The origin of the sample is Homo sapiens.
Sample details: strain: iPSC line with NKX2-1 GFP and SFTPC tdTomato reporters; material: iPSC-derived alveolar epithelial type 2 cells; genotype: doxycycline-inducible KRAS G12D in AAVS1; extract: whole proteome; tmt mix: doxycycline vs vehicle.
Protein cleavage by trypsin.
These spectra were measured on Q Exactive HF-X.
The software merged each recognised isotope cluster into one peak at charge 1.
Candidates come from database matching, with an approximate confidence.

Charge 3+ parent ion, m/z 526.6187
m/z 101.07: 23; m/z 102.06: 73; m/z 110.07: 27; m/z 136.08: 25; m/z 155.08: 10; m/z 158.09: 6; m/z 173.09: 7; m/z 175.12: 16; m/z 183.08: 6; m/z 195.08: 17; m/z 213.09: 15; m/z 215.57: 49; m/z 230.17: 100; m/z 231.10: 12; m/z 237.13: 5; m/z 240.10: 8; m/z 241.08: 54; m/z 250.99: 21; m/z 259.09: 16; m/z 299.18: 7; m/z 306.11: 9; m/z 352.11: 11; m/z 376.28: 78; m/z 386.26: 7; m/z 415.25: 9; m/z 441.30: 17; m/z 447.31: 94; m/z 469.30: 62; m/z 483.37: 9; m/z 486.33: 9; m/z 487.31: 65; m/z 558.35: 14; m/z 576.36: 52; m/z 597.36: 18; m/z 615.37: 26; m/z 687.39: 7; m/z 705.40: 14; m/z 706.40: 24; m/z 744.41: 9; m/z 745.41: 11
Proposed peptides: {"EK[TMT6plex]QEEEEAK[TMT6plex]": "99%"}
Mods: a TMT 6/10/11-plex tag on K2 and a TMT 6/10/11-plex tag on K9; Calculated mass: 1576.8350 Da; Precursor error: -0.5 ppm; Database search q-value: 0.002; From protein: E3 ubiquitin-protein ligase HUWE1 (HUWE1, Q7Z6Z7); Precursor neutral mass: 1576.834 Da
Assigned peaks: 101.07 (imm Q), 102.06 (a1), 230.17 (whole tag), 231.10 (int. EE-CO), 241.08 (int. EE-H2O), 259.09 (int. EE), 299.18 (b3-H2O 2+), 376.28 (y1), 447.31 (y2), 469.30 (b2-H2O), 486.33 (int. K[TMT6plex]Q), 487.31 (b2), 558.35 (y3-H2O), 576.36 (y3), 597.36 (b3-H2O), 615.37 (b3), 687.39 (y4-H2O), 705.40 (y4), 744.41 (b4)